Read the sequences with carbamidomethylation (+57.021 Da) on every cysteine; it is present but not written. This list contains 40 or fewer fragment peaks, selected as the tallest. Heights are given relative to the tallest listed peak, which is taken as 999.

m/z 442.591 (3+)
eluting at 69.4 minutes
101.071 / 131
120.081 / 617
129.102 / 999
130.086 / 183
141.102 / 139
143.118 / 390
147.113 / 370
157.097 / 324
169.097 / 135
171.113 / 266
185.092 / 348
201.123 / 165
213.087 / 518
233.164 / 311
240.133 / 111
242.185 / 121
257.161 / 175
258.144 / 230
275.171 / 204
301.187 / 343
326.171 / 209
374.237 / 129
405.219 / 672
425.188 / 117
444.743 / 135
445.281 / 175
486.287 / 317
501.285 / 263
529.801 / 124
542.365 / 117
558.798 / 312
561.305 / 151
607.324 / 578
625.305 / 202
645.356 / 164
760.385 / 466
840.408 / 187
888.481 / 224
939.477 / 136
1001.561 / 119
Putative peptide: VAPSPANFIKPGK (99%)
PTMs: none; Chemical formula: C62H100N16O16; Calculated monoisotopic mass: 1324.7503 Da; Matched intensity: 34%; Cleavages seen: 6 of 12; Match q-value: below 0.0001; Organism: Mus musculus; Observed mass: 1324.751 Da; Order taken from the database: V1-A2, P5-F8, I9-K10, P11-G12
Assigned peaks: imm F 120.081, y1-H2O 129.102, y1-NH3 130.086, a2 143.118, y1 147.113, b2 171.113, y3 301.187, y9^2 486.287, y10^2 529.801, y5 542.365
Apparently also in the isolation window: LPDLKDAEAVQK (3+), giving y2 275.171, b3 326.171, y3 374.237, y6 645.356, y7 760.385, y8 888.481, y9 1001.561

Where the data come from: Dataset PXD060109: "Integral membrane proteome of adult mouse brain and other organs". Taxon: Mus musculus. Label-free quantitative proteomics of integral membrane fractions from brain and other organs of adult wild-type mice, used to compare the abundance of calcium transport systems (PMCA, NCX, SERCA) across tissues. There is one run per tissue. Enzyme used for proteolysis: trypsin.